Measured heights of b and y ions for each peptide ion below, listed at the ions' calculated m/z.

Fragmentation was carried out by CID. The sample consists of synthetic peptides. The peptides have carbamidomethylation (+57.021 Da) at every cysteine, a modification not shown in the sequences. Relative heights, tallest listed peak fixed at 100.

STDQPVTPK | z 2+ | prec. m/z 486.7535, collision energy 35
-----
147.113 : 7 (y1)
189.087 : 26 (b2)
244.166 : 73 (y2)
271.171 : 1 (y5++)
304.114 : 13 (b3)
335.200 : 2 (y6++)
345.213 : 61 (y3)
392.714 : 19 (y7++)
432.173 : 49 (b4)
443.237 : 15 (y8++)
444.282 : 10 (y4)
529.225 : 3 (b5)
541.334 : 100 (y5)
628.294 : 37 (b6)
669.393 : 25 (y6)
729.341 : 47 (b7)
784.420 : 68 (y7)
826.394 : 10 (b8)
885.468 : 1 (y8)
-----

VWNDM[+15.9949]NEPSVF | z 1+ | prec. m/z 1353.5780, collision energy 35
-----
400.198 : 1 (b3)
449.239 : 5 (y4)
515.225 : 2 (b4)
578.282 : 1 (y5)
662.260 : 4 (b5)
692.325 : 3 (y6)
776.303 : 6 (b6)
839.360 : 4 (y7)
905.346 : 89 (b7)
954.387 : 4 (y8)
1002.399 : 3 (b8)
1068.430 : 7 (y9)
1089.431 : 10 (b9)
1188.499 : 100 (b10)
1254.510 : 2 (y10)
-----

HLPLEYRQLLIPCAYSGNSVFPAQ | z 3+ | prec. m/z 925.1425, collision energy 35
-----
315.166 : 11 (y3)
348.203 : 1 (b3)
455.251 : 1 (b7++)
461.287 : 1 (b4)
462.235 : 8 (y4)
519.280 : 1 (b8++)
561.303 : 1 (y5)
575.822 : 4 (b9++)
590.330 : 1 (b5)
632.364 : 32 (b10++)
648.335 : 1 (y6)
688.906 : 100 (b11++)
737.432 : 2 (b12++)
753.393 : 2 (b6)
762.378 : 1 (y7)
817.448 : 2 (b13++)
819.400 : 2 (y8)
852.966 : 5 (b14++)
906.432 : 4 (y9)
909.494 : 1 (b7)
934.498 : 1 (b15++)
978.014 : 1 (b16++)
1011.017 : 1 (y18++)
1037.553 : 1 (b8)
1063.546 : 2 (b18++)
1069.495 : 3 (y10)
1092.549 : 1 (y19++)
1107.062 : 2 (b19++)
1140.532 : 1 (y11)
1150.637 : 1 (b9)
1157.070 : 35 (y20++)
1213.612 : 1 (y21++)
1263.721 : 1 (b10)
1300.563 : 1 (y12)
1318.681 : 1 (y23++)
1376.805 : 6 (b11)
1397.615 : 30 (y13)
1473.858 : 1 (b12)
1510.699 : 3 (y14)
1623.784 : 1 (y15)
1633.888 : 1 (b13)
-----

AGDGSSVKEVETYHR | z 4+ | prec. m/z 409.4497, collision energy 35
-----
129.066 : 3 (b2)
156.593 : 1 (y2++)
159.085 : 1 (y3+++)
175.119 : 1 (y1)
192.768 : 1 (y4+++)
238.124 : 1 (y3++)
244.093 : 2 (b3)
268.805 : 1 (y6+++)
288.648 : 3 (y4++)
301.114 : 1 (b4)
311.819 : 2 (y7+++)
312.178 : 2 (y2)
353.169 : 1 (y5++)
354.517 : 1 (y8+++)
387.540 : 2 (y9+++)
388.146 : 1 (b5)
402.704 : 2 (y6++)
416.196 : 1 (b9++)
416.551 : 1 (y10+++)
445.561 : 2 (y11+++)
464.569 : 23 (y12+++)
467.225 : 1 (y7++)
475.178 : 2 (b6)
475.241 : 2 (y3)
502.911 : 93 (y13+++)
521.918 : 100 (y14+++)
530.251 : 1 (b11++)
531.272 : 2 (y8++)
574.247 : 1 (b7)
576.289 : 3 (y4)
580.775 : 1 (b12++)
580.807 : 1 (y9++)
624.323 : 3 (y10++)
662.307 : 1 (b13++)
667.839 : 2 (y11++)
696.349 : 2 (y12++)
702.342 : 1 (b8)
705.331 : 1 (y5)
804.400 : 1 (y6)
831.384 : 1 (b9)
930.453 : 1 (b10)
933.442 : 1 (y7)
1059.495 : 1 (b11)
1160.543 : 1 (b12)
1160.606 : 1 (y9)
-----